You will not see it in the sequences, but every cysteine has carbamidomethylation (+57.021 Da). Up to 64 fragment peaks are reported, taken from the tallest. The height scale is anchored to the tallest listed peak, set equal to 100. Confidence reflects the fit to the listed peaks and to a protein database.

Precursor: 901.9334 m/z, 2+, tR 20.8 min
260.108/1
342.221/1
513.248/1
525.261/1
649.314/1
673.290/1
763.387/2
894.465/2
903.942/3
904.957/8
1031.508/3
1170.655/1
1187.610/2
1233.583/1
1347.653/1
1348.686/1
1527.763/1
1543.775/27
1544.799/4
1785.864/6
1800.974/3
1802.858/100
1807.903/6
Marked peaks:
- b2, 260.108
- b9++, 513.248
- y5, 649.314
- b6, 673.290
- y13-H2O++, 763.387
- y8, 1031.508
- y10, 1187.610
- b11-H2O, 1233.583
- y11, 1347.653
- y13, 1543.775
- parent, 1802.858
Peptide: CVPVCGVPREPFEEK
Confidence: very high, 99%
Modifications: only the fixed ones | Calculated mass: 1801.8491 Da | Error: +1.7 ppm | Bonds covered: 7 of 14 | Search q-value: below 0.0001 | From protein: Complement C1s subcomponent (C1S, P09871) | Position in protein: 421-435

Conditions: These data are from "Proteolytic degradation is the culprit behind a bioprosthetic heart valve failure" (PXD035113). The sample is from Homo sapiens. The digest was prepared with trypsin. Acquired on maXis.